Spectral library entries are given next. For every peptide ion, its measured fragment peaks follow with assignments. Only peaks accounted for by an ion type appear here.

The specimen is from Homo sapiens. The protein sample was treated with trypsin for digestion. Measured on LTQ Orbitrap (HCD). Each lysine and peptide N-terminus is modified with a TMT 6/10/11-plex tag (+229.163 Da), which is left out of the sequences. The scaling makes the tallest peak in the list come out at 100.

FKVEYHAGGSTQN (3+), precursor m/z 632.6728
110.071	100 [imm(H)]
120.081	16 [imm(F)]
133.061	23 [y1]
136.076	13 [imm(Y)]
209.103	5 [internal HA]
230.114	5 [internal TQ]
230.170	43 [cleaved tag]
243.109	12 [y2-H2O]
244.093	13 [y2-NH3]
367.752	4 [b2++]
417.286	4 [b3++]
481.808	70 [b4++]
563.339	96 [b5++]
667.386	11 [b7++]
695.898	10 [b8++]
724.409	12 [b9++]
734.498	4 [b2]
758.920	4 [b10-H2O++]
759.422	7 [b10-H2O++ isotope]
962.608	12 [b4]
1097.678	6 [a5]
1125.669	8 [b5]
ID confidence: 0.99

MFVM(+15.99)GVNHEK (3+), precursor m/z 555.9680
110.071	100 [imm(H)]
120.081	13 [imm(F)]
230.170	76 [cleaved tag]
252.109	4 [internal NH]
321.692	16 [y3++]
333.216	5 [a1]
361.211	16 [b1]
370.201	4 [y4-NH3++]
376.276	42 [y1]
378.714	4 [y4++]
480.283	9 [a2]
487.309	7 [y2-H2O]
505.319	37 [y2]
508.279	29 [b2]
579.353	15 [a3]
607.348	27 [b3]
642.378	14 [y3]
690.385	8 [b4-CH4SO]
739.399	5 [y4-NH3]
747.406	22 [b5-CH4SO]
754.384	4 [b4]
756.417	13 [y4]
811.398	7 [b5]
846.473	6 [b6-CH4SO]
960.518	9 [b7-CH4SO]
ID confidence: 0.99

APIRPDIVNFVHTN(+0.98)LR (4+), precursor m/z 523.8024
110.071	75 [imm(H)]
112.087	5 [imm(R-NH3)]
120.081	86 [imm(F)]
158.093	7 [y1-NH3]
175.119	25 [y1]
213.088	7 [internal PD]
230.171	13 [cleaved tag]
239.114	5 [internal HT]
271.177	7 [y2-NH3]
273.213	5 [a1]
288.204	100 [y2]
301.208	15 [b1]
312.168	10 [y5-H2O++]
321.173	7 [y5++]
334.226	6 [b4++]
354.142	5 [internal HTN(+0.98)]
386.204	3 [y3-NH3]
398.261	2 [b2]
403.231	9 [y3]
440.267	66 [b6++]
487.253	3 [y4-NH3]
496.809	22 [b7++]
504.278	18 [y4]
511.344	3 [b3]
546.343	21 [b8++]
603.365	70 [b9++]
623.327	3 [y5-H2O]
641.337	19 [y5]
650.420	7 [b4-NH3]
676.899	14 [b10++]
726.434	2 [b11++]
726.936	3 [b11++ isotope]
740.407	4 [y6]
862.500	5 [b6-NH3]
879.528	2 [b6]
1205.727	7 [b9]
ID confidence: 0.99